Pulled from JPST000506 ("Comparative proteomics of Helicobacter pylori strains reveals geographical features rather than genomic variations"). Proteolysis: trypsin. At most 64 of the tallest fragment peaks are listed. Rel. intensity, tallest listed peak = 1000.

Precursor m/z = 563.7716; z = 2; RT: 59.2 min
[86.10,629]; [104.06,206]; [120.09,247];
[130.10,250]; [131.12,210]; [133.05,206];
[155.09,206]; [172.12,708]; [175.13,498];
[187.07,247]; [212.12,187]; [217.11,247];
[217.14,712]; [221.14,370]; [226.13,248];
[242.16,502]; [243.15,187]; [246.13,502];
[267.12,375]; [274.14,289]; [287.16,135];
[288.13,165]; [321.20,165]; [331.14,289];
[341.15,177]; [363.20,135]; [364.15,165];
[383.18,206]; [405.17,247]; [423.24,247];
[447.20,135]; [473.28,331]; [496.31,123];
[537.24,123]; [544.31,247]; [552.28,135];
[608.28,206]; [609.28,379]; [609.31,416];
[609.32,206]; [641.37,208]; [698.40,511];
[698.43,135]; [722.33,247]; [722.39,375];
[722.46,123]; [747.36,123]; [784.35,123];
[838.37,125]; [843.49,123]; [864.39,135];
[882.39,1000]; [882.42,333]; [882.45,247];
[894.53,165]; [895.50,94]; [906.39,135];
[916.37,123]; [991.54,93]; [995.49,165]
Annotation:
423.24	y3 +TFR
552.28	y4 +E
609.31	y5 +G
722.39	y6 +L
882.42	y7 +C[Carbamidomethyl]
995.49	y8 +I
405.17	b3 +MIC[Carbamidomethyl]
217.14	a2
Suggested sequence: MIC[Carbamidomethyl]LGETFR [confident, 99%]
Molecular formula: C48H79N13O14S2 | Error: -2.2 ppm | Intensity explained: 17% | Backbone bonds with an ion: 6 of 8 | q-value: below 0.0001 | From protein: Phenylalanine--tRNA ligase alpha subunit (pheS, P56146) | Position in protein: 179-187 | Residues whose order the peaks leave open: T7-R9